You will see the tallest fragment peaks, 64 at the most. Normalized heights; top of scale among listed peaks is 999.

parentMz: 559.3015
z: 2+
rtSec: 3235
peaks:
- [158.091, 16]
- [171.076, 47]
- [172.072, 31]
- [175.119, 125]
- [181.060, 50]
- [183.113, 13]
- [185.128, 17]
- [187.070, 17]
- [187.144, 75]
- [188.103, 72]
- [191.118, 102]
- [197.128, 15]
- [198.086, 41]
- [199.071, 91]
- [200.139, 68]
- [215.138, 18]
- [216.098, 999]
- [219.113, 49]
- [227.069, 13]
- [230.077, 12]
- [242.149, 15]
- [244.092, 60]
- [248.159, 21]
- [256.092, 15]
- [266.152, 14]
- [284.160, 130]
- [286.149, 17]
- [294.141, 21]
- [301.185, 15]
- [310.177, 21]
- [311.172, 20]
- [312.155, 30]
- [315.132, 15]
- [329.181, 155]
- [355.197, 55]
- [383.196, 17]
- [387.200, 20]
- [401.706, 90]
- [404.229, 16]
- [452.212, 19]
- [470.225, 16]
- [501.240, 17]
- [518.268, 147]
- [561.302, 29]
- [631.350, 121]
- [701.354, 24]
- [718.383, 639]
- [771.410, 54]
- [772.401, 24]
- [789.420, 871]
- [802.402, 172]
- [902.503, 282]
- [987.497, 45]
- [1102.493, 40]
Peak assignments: {"158.09": "y1-NH3", "175.12": "y1", "185.13": "int IA", "188.10": "a2", "198.09": "b2-H2O", "199.07": "b2-NH3", "216.10": "b2", "286.15": "y2-NH3", "301.19": "a3", "311.17": "b3-H2O", "312.16": "b3-NH3", "329.18": "b3", "383.20": "b4-NH3", "387.20": "y3-NH3", "404.23": "y3", "470.23": "b5-NH3", "501.24": "y4-NH3", "518.27": "y4", "631.35": "y5", "701.35": "y6-NH3", "718.38": "y6", "771.41": "y7-H2O", "772.40": "y7-NH3", "789.42": "y7", "902.50": "y8"}
Proposed sequence: TNIASLNTQR, probability 99%
Calculated mass: 1116.5887 Da; Precursor error: -0.3 ppm; Bond coverage: 7 of 9; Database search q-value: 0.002; Precursor neutral mass: 1116.588 Da; Specificity: one end was not made by the enzyme

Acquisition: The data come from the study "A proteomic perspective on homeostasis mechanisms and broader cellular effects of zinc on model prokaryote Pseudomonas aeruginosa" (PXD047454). Source organism: Pseudomonas aeruginosa PAO1. Recorded for this sample: material: cells; medium: M9 minimal medium; time: 16 h (mid-log phase). Digestion of the proteins employed trypsin. Tandem mass spectra were obtained on Q Exactive.